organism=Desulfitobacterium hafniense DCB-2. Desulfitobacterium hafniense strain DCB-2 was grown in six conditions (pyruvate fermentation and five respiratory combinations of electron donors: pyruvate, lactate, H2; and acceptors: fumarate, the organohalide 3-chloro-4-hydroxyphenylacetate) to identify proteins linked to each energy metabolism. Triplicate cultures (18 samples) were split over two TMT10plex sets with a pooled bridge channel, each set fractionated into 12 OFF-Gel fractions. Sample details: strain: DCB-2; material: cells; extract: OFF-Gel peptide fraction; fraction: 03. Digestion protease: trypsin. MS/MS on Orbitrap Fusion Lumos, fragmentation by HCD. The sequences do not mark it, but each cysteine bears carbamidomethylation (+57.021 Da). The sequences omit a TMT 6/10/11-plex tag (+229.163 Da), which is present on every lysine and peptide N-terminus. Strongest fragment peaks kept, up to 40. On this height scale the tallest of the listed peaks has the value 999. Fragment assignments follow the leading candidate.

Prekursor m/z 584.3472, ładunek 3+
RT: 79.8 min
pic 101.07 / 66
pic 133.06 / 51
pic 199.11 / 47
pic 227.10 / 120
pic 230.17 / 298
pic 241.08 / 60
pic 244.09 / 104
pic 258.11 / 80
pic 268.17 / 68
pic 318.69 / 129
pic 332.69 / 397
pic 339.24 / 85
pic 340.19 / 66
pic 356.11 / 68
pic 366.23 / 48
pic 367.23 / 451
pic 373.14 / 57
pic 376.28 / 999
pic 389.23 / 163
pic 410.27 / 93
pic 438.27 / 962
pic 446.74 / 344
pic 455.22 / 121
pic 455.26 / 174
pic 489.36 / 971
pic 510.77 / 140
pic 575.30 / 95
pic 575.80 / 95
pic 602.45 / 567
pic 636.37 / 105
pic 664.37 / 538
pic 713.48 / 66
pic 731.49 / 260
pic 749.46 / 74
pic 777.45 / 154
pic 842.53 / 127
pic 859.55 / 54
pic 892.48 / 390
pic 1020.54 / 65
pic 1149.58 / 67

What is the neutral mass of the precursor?
Computed: 1750.020 Da. Method: (m/z − 1.00728) × 3.

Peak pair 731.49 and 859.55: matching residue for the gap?
Delta = 128.06; match: glutamine (Q) (residue mass 128.06).

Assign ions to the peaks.
101.07 imm. Q; 199.11 int PE-CO; 227.10 int PE; 230.17 whole tag; 244.09 int DQ; 258.11 int QE; 268.17 b3 2+; 332.69 b4 2+; 339.24 a1; 340.19 int PEL; 367.23 b1; 373.14 int DQE; 376.28 y1; 389.23 b5 2+; 410.27 a2; 438.27 b2; 446.74 b6 2+; 455.22 int PELD; 489.36 y2; 510.77 b7 2+; 575.30 b8 2+; 575.80 b8 2+ M+1; 602.45 y3; 636.37 a4; 664.37 b4; 713.48 y4-H2O; 731.49 y4; 749.46 a5; 777.45 b5; 842.53 y5-NH3; 859.55 y5; 892.48 b6; 1020.54 b7; 1149.58 b8

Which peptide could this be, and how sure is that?
HAPELDQELIK (confidence 99%)

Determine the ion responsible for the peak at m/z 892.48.
It is b6 at m/z 892.48: the first 6 residues (HAPELD), charge 1+.